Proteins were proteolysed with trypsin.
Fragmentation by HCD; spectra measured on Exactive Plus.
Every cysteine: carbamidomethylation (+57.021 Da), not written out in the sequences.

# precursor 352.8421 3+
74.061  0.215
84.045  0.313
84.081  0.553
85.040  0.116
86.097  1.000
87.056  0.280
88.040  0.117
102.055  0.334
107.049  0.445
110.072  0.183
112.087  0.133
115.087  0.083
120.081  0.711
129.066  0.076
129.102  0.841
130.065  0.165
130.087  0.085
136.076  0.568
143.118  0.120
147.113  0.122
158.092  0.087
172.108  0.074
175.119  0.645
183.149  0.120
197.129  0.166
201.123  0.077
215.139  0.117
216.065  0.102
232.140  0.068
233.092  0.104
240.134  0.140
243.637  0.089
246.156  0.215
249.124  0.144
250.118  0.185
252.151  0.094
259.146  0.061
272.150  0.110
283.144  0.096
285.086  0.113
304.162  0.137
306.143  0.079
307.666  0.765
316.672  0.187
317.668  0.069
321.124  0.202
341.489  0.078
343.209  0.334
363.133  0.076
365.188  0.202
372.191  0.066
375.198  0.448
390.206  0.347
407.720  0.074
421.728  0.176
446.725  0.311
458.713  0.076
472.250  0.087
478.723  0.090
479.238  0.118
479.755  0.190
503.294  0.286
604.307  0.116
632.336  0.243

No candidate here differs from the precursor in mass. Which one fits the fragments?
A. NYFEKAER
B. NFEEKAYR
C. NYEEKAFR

Candidate A: NYFEKAER. Matched ions (b and y): 8 for A, 1 for B and 2 for C.

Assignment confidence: near certain, 99%
Interpreted peaks:
84.045 Imm-E-H2O
84.081 Imm-K-NH3
87.056 a1
102.055 Imm-E
112.087 Imm-R-NH3
120.081 Imm-F
136.076 Imm-Y
158.092 y1-NH3
175.119 y1
243.637 y4-NH3^2+
250.118 a2
252.151 y4^2+
304.162 y2
307.666 y5-H2O^2+
316.672 y5^2+
375.198 y3
390.206 y6^2+
503.294 y4
632.336 y5